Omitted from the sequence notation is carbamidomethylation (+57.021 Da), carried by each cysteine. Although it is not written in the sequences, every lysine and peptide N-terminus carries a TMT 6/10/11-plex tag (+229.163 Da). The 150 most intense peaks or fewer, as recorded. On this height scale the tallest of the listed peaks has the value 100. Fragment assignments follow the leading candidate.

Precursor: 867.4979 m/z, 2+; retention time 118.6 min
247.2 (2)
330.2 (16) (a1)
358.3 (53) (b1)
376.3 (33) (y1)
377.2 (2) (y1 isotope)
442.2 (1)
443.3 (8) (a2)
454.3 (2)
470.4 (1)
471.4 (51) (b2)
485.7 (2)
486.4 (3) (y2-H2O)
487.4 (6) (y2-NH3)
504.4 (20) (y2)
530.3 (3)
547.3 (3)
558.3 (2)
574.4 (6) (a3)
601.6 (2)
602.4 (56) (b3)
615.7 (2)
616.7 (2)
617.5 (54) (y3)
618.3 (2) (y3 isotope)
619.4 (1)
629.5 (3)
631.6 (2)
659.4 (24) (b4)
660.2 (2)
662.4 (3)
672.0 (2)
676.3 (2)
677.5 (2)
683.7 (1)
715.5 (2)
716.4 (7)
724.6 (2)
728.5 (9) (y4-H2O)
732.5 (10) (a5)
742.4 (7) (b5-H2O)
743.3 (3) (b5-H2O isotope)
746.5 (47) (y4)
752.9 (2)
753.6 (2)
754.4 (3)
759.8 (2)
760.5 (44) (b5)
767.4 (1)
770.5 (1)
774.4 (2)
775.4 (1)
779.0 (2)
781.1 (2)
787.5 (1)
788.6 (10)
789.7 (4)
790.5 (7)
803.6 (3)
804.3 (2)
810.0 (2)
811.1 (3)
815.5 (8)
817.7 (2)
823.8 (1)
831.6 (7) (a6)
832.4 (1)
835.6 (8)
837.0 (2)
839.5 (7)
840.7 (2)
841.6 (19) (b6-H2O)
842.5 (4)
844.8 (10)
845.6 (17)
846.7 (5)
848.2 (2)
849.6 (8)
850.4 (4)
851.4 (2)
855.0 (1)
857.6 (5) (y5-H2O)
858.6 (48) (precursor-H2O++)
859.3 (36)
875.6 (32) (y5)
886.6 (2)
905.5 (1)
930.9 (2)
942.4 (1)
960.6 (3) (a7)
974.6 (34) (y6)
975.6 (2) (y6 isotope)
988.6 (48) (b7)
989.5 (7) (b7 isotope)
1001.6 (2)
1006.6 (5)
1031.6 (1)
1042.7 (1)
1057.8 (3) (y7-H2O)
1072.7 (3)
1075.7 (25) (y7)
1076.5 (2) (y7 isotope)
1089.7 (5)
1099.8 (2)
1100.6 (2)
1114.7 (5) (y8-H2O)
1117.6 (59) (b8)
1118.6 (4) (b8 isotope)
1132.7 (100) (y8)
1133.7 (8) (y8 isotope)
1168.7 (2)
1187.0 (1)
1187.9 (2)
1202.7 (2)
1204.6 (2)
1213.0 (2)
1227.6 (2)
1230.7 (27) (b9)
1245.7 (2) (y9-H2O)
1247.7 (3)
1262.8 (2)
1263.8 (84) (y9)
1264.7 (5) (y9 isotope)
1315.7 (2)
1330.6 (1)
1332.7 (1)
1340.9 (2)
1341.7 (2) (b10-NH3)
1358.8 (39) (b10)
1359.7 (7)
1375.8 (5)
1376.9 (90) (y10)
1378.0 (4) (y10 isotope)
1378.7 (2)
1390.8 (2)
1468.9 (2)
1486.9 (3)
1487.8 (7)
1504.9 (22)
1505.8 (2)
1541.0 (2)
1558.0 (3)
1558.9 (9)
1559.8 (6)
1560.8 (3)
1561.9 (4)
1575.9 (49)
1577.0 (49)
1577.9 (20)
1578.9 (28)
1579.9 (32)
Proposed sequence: QLMGTVEELQK
ID confidence: 0.99
PTMs: only the fixed ones | Elemental formula: C70[13C]8H134N16[15N]2O23S | Calculated mass: 1732.9799 Da | Share of listed intensity explained: 68% | Cleavages seen: 10 of 10 | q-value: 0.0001 | Protein match: A-kinase anchor protein 9 (AKAP9, Q99996) | Observed mass: 1732.981 Da

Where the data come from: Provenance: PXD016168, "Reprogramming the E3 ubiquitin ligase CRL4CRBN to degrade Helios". Sample organism: Homo sapiens. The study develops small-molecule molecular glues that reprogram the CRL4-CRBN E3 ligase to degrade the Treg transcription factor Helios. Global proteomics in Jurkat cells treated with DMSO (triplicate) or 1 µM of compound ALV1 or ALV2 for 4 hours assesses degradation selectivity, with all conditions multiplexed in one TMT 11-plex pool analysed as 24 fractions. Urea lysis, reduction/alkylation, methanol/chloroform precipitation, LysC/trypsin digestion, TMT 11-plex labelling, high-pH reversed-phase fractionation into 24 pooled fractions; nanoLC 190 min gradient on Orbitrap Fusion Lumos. Recorded for this sample: run type: fraction series; strain: Jurkat; material: cells; health: T-cell acute lymphoblastic leukemia cell line; time: 4 hours; tmt channels: vehicle (DMSO) x3, ALV1 1 µM, ALV2 1 µM; fraction: 12. Peptides were produced with trypsin as the protease. Note that the data were acquired on Orbitrap Fusion Lumos with CID fragmentation. Low-resolution MS/MS; allow 0.5 m/z on fragment masses.